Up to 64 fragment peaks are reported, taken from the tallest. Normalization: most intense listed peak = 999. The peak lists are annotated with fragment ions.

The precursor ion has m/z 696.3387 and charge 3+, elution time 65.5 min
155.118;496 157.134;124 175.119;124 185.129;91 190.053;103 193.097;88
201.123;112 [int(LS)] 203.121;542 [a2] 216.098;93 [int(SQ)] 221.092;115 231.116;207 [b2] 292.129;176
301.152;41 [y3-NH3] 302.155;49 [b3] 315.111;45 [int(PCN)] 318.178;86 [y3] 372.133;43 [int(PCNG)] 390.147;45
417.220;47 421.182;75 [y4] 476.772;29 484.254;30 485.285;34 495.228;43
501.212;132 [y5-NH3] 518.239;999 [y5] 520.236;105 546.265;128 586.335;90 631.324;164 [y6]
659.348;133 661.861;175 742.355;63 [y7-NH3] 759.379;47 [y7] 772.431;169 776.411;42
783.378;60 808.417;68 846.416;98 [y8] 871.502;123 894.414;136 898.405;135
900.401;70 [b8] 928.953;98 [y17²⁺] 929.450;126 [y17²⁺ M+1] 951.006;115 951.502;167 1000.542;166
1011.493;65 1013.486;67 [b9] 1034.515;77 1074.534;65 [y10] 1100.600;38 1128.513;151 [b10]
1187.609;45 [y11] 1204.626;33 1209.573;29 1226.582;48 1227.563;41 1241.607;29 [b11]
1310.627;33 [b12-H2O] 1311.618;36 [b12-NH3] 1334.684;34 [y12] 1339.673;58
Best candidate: VMAEANHFIDLSQIPCNGK, 99%
Modifications: none; Calculated mass: 2085.9976 Da; Share of listed intensity explained: 49%; Bond coverage: 12 of 18; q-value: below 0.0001; Source protein: UDP-N-acetylglucosamine--peptide N-acetylglucosaminyltransferase 110 kDa subunit (Ogt, Q8CGY8); Location: 605-623; Measured neutral mass: 2085.994 Da

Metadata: The sample is from Mus musculus. The protease here was trypsin. Instrument: Q Exactive HF-X (fragmentation by HCD).